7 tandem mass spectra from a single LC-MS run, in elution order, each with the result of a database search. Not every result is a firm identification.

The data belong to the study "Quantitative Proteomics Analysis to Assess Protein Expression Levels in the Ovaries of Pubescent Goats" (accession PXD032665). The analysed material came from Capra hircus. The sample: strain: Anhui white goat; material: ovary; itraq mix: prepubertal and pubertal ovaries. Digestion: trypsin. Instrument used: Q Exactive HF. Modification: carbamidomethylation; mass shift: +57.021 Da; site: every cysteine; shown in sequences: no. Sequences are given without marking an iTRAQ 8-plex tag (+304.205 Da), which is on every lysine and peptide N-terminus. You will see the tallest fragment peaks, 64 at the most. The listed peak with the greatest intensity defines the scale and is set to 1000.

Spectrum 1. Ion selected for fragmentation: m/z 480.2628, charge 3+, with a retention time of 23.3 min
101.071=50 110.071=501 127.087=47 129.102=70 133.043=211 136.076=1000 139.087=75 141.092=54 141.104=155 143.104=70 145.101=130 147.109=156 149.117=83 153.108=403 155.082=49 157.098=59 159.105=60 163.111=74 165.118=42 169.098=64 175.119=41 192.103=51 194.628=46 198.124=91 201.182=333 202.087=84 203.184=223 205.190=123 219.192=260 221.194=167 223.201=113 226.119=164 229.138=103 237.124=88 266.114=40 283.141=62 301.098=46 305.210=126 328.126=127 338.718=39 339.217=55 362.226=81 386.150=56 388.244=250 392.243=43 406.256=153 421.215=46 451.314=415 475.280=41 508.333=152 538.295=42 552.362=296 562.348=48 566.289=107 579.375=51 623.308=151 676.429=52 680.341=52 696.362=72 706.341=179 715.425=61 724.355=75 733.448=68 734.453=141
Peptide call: TCGTYTK [highly likely]
Share of listed intensity explained: 35%; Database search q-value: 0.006
Explained peaks: immonium C(cam) at 133.043, immonium Y at 136.076, whole tag at 305.210, b1 at 406.256, y1 at 451.314, a2 at 538.295, y2 at 552.362, b2 at 566.289, b3 at 623.308, a4 at 696.362, b4-H2O at 706.341, y3 at 715.425, b4 at 724.355

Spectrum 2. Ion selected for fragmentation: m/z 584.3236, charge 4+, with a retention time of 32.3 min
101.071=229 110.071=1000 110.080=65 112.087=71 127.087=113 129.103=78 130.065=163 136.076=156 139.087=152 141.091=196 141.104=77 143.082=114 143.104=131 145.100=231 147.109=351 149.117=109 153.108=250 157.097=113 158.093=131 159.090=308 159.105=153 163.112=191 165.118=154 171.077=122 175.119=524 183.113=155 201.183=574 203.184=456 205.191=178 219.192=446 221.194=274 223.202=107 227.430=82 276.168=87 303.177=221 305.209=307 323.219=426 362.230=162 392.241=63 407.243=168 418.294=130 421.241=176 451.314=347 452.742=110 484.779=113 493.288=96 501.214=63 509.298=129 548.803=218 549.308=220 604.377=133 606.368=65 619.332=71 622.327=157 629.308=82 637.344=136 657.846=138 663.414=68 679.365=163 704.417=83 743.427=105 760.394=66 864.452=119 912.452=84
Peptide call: no reliable match

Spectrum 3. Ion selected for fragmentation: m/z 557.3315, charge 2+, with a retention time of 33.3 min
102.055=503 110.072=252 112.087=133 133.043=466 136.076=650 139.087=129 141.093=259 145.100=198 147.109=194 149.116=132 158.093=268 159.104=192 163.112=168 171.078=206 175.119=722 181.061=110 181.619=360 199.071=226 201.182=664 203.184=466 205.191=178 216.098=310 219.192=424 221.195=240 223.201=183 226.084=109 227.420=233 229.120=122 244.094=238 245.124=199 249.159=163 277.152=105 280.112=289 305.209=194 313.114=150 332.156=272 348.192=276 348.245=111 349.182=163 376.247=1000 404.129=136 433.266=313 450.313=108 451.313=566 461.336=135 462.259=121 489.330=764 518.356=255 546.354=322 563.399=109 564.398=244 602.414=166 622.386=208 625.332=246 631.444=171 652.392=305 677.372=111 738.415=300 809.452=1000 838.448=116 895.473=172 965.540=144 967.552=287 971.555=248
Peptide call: ALYISSR [more likely than not]
Explained peaks: immonium R-NH3 at 112.087, immonium Y at 136.076, y1-NH3 at 158.093, y1 at 175.119, y2-NH3 at 245.124, whole tag at 305.209, y3-NH3 at 332.156, y3 at 349.182, b1 at 376.247, a2 at 461.336, y4 at 462.259, b2 at 489.330, y5 at 625.332, b3 at 652.392, y6 at 738.415

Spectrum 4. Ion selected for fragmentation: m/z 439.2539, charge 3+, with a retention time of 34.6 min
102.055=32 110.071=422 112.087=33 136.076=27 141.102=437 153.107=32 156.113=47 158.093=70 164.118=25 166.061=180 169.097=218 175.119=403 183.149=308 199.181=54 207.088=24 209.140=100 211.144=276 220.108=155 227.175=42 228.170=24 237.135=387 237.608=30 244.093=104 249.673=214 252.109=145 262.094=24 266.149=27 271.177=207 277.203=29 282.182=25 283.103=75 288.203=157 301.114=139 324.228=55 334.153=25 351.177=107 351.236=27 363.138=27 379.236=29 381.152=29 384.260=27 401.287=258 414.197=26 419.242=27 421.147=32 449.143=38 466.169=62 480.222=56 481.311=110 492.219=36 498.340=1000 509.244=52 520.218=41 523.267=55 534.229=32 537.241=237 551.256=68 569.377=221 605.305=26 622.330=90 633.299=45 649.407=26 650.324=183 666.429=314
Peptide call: SSHMAPLLR [more likely than not]
Explained peaks: immonium H at 110.071, immonium R-NH3 at 112.087, y1-NH3 at 158.093, y1 at 175.119, y4^2+ at 249.673, y2-NH3 at 271.177, internal-APL at 282.182, y2 at 288.203, internal-PLL at 324.228, y3-NH3 at 384.260, y3 at 401.287, y7^2+ at 419.242, y4-NH3 at 481.311, y4 at 498.340, y5 at 569.377

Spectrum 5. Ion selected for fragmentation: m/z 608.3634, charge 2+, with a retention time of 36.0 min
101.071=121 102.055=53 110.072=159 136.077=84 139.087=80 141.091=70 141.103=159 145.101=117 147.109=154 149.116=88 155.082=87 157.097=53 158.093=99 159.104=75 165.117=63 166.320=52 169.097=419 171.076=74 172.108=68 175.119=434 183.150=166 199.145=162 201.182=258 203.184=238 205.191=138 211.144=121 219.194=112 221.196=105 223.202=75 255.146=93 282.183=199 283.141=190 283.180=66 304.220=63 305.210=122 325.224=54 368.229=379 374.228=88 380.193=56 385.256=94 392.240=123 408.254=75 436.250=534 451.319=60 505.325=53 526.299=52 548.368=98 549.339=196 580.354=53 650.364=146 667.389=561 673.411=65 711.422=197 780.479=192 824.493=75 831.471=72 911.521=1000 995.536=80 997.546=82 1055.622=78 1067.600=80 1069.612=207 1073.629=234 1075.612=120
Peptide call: MLPGQPIR [about even]
Explained peaks: immonium Q at 101.071, y1-NH3 at 158.093, y1 at 175.119, internal-PGQ at 283.141, whole tag at 305.210, y3-NH3 at 368.229, internal-PGQP at 380.193, y3 at 385.256, b1 at 436.250, b2 at 549.339, y6-NH3 at 650.364, y6 at 667.389, y7 at 780.479, b5 at 831.471

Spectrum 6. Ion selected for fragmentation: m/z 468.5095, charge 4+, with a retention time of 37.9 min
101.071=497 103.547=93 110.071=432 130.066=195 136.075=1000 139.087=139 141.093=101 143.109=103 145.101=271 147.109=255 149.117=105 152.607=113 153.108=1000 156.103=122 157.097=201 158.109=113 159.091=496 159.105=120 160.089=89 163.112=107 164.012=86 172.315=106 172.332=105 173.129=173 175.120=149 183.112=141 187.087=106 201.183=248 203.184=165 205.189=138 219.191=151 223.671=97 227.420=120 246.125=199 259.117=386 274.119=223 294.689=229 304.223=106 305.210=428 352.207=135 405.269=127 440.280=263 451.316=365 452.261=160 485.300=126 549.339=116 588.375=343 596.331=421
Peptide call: YQVSWSLDHK [about even]
Explained peaks: immonium Q at 101.071, immonium H at 110.071, immonium Y at 136.075, immonium W at 159.091, y2^2+ at 294.689, whole tag at 305.210, y3^2+ at 352.207, a1 at 440.280, y1 at 451.316, y5^2+ at 452.261, y2 at 588.375, b2 at 596.331

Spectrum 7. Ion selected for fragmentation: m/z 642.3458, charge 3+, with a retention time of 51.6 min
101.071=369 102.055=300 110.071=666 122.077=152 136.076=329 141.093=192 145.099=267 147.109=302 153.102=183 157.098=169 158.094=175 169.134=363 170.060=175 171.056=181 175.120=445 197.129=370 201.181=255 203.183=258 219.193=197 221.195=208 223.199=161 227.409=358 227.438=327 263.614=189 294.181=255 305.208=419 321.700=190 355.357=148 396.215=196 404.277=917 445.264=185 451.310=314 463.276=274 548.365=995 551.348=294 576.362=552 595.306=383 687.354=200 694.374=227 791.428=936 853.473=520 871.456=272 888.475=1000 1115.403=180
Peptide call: VFTSNPSPPVLCFR [almost certain]
Share of listed intensity explained: 37%; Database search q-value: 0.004
Explained peaks: y1-NH3 at 158.094, y1 at 175.120, internal-PPV at 294.181, y6^2+ at 396.215, b1 at 404.277, b2 at 551.348, y4 at 595.306, y5 at 694.374, y6 at 791.428, b5 at 853.473, y7-NH3 at 871.456, y7 at 888.475